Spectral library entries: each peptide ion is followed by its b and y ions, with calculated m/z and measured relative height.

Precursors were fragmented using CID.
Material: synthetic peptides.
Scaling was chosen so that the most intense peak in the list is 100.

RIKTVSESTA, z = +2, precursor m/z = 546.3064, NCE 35
191.1026	7% y_2
270.1924	7% b_2
278.1347	3% y_3
299.7054	3% b_5++
343.2214	3% b_6++
398.2874	22% b_3
407.7427	18% b_7++
411.7138	4% y_8++
451.2587	28% b_8++
468.2558	24% y_9++
494.2093	13% y_5
499.3351	26% b_4
501.7826	100% b_9++
593.2777	4% y_6
598.4035	29% b_5
685.4355	10% b_6
694.3254	3% y_7
814.4781	26% b_7
822.4203	3% y_8
901.5101	15% b_8
935.5044	3% y_9

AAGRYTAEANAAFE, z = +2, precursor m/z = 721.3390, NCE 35
295.1288	45% y_2
356.2041	3% b_4
366.1660	9% y_3
437.2031	6% y_4
503.2411	6% b_10++
519.2674	6% b_5
538.7596	34% b_11++
551.2460	14% y_5
574.2782	57% b_12++
620.3151	14% b_6
621.7911	5% y_11++
622.2831	14% y_6
647.8124	98% b_13++
650.3018	11% y_12++
685.8204	4% y_13++
691.3522	18% b_7
751.3257	7% y_7
820.3948	27% b_8
822.3629	9% y_8
891.4319	28% b_9
923.4105	3% y_9
1005.4749	25% b_10
1076.5120	37% b_11
1086.4739	2% y_10
1147.5491	100% b_12
1294.6174	3% b_13

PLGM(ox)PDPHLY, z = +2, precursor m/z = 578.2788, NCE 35
211.1441	2% b_2
268.1656	1% b_3
295.1652	3% y_2
415.2010	13% b_4
431.1998	20% b_8++
487.7419	19% b_9++
512.2537	1% b_5
529.2769	94% y_4
627.2807	100% b_6
741.3566	9% y_6
861.3923	6% b_8
945.4135	7% y_8
974.4764	1% b_9

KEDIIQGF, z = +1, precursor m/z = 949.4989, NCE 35
351.1663	13% y_3
373.1718	13% b_3
464.2504	8% y_4
486.2558	32% b_4
577.3344	12% y_5
599.3399	100% b_5
692.3614	7% y_6
727.3985	85% b_6
784.4199	72% b_7
821.4039	5% y_7

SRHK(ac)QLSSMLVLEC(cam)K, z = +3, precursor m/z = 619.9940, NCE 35
191.1033	1% b_3++
218.5967	4% y_3++
244.1404	6% b_2
276.1561	6% b_4++
307.1435	21% y_2
324.6729	4% y_5++
340.1854	30% b_5++
381.1993	5% b_3
396.7274	18% b_6++
436.1860	28% y_3
440.2434	28% b_7++
446.7352	9% y_7++
483.7594	21% b_8++
490.2512	3% y_8++
533.7672	16% y_9++
549.2701	100% y_4
551.3049	18% b_4
590.3093	6% y_10++
605.8217	95% b_10++
648.3385	52% y_5
654.3385	9% y_11++
655.3559	77% b_11++
679.3634	23% b_5
711.8979	62% b_12++
739.3913	3% y_12++
761.4226	45% y_6
776.4193	37% b_13++
792.4475	11% b_6
807.9207	12% y_13++
856.4346	21% b_14++
879.4796	6% b_7
885.9713	2% y_14++
892.4631	20% y_7
966.5115	5% b_8
979.4951	31% y_8
1066.5271	20% y_9
1097.5520	3% b_9
1179.6112	7% y_10
1210.6361	3% b_10
1309.7045	1% b_11

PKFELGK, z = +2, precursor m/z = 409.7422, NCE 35
147.1128	4% y_1
204.1343	6% y_2
226.1550	25% b_2
317.2183	24% y_3
361.2158	10% y_6++
373.2234	7% b_3
446.2609	7% y_4
502.2660	10% b_4
593.3293	100% y_5
615.3501	6% b_5
672.3715	9% b_6
721.4243	21% y_6

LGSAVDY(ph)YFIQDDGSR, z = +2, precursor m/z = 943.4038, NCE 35
319.1725	19% y_3
329.1819	3% b_4
428.2504	9% b_5
434.1994	21% y_4
543.2773	8% b_6
549.2263	38% y_5
550.7540	4% y_9++
672.2688	1% y_10++
677.2849	100% y_6
729.7823	2% y_11++
779.3165	8% y_12++
786.3069	10% b_7
790.3690	69% y_7
814.8351	5% y_13++
858.3511	8% y_14++
886.8618	10% y_15++
937.4374	18% y_8
949.3703	1% b_8
1096.4387	29% b_9
1100.5007	56% y_9
1209.5228	49% b_10
1337.5813	25% b_11
1343.5304	36% y_10
1452.6083	11% b_12
1458.5574	77% y_11
1557.6257	19% y_12
1567.6353	12% b_13
1624.6567	2% b_14
1628.6628	1% y_13
1711.6887	2% b_15

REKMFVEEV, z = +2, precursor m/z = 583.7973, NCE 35
247.1288	9% y_2
286.1510	6% b_2
346.6811	2% b_5++
376.1714	8% y_3
396.2153	9% b_6++
414.2459	12% b_3
460.7366	33% b_7++
475.2399	2% y_4
505.7468	3% y_8++
525.2579	100% b_8++
545.2864	15% b_4
622.3083	3% y_5
692.3549	23% b_5
753.3488	3% y_6
791.4233	77% b_6
881.4437	2% y_7
920.4658	53% b_7
1010.4863	2% y_8
1049.5084	4% b_8

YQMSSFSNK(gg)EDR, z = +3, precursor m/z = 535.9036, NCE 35
175.1190	3% y_1
290.1459	6% y_2
292.1292	29% b_2
331.1668	3% y_4++
388.1883	4% y_5++
419.1885	10% y_3
423.1697	10% b_3
431.7043	6% y_6++
505.2385	4% y_7++
510.2017	3% b_4
548.7545	4% y_8++
592.2706	28% y_9++
594.2611	2% b_9++
597.2337	1% b_5
657.7908	100% y_10++
658.7824	78% b_10++
661.3264	4% y_4
716.2959	3% b_11++
721.8201	7% y_11++
744.3021	2% b_6
775.3693	3% y_5
862.4013	4% y_6
1009.4697	1% y_7

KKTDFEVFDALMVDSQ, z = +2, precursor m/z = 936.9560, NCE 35
349.1354	4% y_3
358.2449	3% b_3
448.2038	6% y_4
473.2718	12% b_4
498.2635	4% b_8++
555.7769	3% b_9++
579.2443	16% y_5
591.2955	3% b_10++
620.3402	9% b_5
692.3284	16% y_6
713.3578	22% b_12++
749.3828	21% b_6
763.3655	62% y_7
820.4055	100% b_14++
848.4512	56% b_7
863.9214	95% b_15++
872.9086	29% y_15++
878.3924	10% y_8
995.5197	29% b_8
1025.4608	19% y_9
1110.5466	64% b_9
1124.5293	6% y_10
1181.5837	26% b_10
1253.5718	4% y_11
1294.6677	55% b_11
1400.6403	8% y_12
1425.7083	35% b_12
1524.7767	29% b_13
1616.7148	1% y_14
1639.8036	12% b_14
1726.8357	8% b_15

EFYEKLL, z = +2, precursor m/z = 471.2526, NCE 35
245.1860	12% y_2
277.1183	7% b_2
333.1971	28% y_5++
373.2809	100% y_3
406.7313	2% y_6++
440.1816	2% b_3
502.3235	32% y_4
569.2242	1% b_4
665.3868	24% y_5
697.3192	3% b_5
810.4033	9% b_6